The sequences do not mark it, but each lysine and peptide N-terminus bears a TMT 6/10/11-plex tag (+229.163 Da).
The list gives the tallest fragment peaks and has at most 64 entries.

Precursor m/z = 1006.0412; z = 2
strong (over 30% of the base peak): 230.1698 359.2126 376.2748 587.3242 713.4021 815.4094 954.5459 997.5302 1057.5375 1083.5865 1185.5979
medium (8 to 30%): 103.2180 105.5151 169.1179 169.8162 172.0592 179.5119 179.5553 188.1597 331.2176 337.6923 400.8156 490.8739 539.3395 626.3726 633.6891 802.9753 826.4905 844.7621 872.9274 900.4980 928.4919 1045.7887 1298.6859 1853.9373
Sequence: EIDNNIEQISSYK, 0.99
PTMs: only the fixed ones
Molecular formula: C82[13C]8H145N19[15N]2O30
Calculated mass: 2010.0675 Da
Precursor error: +0.2 ppm
Matched intensity: 75%
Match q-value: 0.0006
Source protein: Keratin, type I cytoskeletal 10 (KRT10, P13645)
Residues: 350-362
Termini: one end was not made by the enzyme
Order not shown by the fragments: I2-D3
Annotated peaks:
230.1698,whole tag
331.2176,a1
359.2126,b1
376.2748,y1
539.3395,y2
587.3242,b3
626.3726,y3
713.4021,y4
815.4094,b5
826.4905,y5
900.4980,a6
928.4919,b6
954.5459,y6
997.5302,precursor-NH3++
1057.5375,b7
1083.5865,y7
1185.5979,b8
1298.6859,b9

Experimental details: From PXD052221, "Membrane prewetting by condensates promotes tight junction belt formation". The sample analysed here came from Canis lupus familiaris. Time-resolved APEX2 proximity proteomics of ZO-1 in MDCK-II cells after a calcium switch, to follow how tight junction composition changes during belt assembly. Samples are compared with the calcium-depleted state (time zero) using TMT10plex labelling. Experimental condition: strain: MDCK-II. The peptides come from proteins digested with trypsin. Instrument | Orbitrap Fusion Lumos.